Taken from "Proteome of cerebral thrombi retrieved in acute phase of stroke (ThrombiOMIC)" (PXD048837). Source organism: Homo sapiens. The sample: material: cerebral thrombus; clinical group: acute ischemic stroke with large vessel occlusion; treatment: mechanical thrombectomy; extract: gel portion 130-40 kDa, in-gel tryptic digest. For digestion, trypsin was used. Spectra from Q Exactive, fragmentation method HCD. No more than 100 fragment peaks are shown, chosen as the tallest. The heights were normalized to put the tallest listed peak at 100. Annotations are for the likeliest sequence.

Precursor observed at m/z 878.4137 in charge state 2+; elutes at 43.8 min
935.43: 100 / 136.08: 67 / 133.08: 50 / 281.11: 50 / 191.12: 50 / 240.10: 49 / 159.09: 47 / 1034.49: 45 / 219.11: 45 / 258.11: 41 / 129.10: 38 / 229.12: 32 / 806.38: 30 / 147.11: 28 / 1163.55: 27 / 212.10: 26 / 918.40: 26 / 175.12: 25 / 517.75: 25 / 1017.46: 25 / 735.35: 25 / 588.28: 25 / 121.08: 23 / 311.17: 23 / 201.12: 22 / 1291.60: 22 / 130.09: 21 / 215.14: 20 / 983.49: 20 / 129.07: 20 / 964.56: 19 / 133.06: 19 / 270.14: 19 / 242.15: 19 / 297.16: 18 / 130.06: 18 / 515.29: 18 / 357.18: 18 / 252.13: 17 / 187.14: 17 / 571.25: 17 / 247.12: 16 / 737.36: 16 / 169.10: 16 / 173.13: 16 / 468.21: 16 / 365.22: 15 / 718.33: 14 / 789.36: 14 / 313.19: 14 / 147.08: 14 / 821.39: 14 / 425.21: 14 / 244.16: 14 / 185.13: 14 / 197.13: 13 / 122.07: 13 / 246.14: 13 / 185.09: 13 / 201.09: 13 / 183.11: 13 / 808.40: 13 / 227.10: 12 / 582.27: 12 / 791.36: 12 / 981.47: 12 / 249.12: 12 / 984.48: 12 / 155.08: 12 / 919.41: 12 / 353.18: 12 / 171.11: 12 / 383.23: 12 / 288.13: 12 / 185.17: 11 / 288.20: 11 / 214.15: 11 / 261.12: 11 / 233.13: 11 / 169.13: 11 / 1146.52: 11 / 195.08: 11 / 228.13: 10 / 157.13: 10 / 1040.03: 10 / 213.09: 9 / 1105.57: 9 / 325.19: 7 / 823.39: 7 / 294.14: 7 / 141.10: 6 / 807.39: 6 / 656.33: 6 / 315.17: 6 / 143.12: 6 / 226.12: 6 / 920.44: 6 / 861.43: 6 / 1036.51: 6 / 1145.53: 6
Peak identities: immonium Y = 136.08, b2-17 = 195.08, b2 = 212.10, y2 = 281.11, b3-17 = 294.14, b3 = 311.17, internal QIA = 313.19, internal VEQ = 357.18, b4 = 425.21, b5-17 = 571.25, b5 = 588.28, b6-17 = 718.33, b6 = 735.35, b7-17 = 789.36, b7 = 806.38, b8-17 = 918.40, b8 = 935.43, b9-17 = 1017.46, b9 = 1034.49, b10-18 = 1145.53, b10-17 = 1146.52, b10 = 1163.55, b11 = 1291.60
Rank 1: NPVNYFAEVEQIAFD
Match confidence: weak, 50%
Alternatives: NPVNYFAEVEQLAFD, weak, 50%